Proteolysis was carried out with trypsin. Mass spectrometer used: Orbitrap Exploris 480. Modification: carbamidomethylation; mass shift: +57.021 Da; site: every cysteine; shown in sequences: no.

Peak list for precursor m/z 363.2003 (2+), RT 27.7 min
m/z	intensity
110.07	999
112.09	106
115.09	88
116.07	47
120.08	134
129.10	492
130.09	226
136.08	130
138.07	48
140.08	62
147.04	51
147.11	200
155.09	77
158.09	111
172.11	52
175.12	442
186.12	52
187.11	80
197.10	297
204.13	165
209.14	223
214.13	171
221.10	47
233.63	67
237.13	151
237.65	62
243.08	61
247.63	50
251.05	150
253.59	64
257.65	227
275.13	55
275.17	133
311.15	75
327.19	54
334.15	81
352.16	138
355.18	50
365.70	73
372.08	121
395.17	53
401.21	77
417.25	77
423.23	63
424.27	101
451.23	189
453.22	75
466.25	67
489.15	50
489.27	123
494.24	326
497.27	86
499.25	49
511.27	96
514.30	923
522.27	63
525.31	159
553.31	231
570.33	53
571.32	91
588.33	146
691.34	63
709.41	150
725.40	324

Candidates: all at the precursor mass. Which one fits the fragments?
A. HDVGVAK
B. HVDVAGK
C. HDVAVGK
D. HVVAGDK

Option B. Series b and y, matched ions: 3 for A, 9 for B, 5 for C and 4 for D.

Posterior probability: 0.99
Assignments: imm. H (110.07), y1-18 (129.10), y1-17 (130.09), y1 (147.11), y2-18 (186.12), y2-17 (187.11), y2 (204.13), a2 (209.14), b2 (237.13), y3 (275.17), b3-18 (334.15), b3 (352.16), a4 (423.23), b4 (451.23), y5 (489.27), b5 (522.27), y6 (588.33), parent (725.40)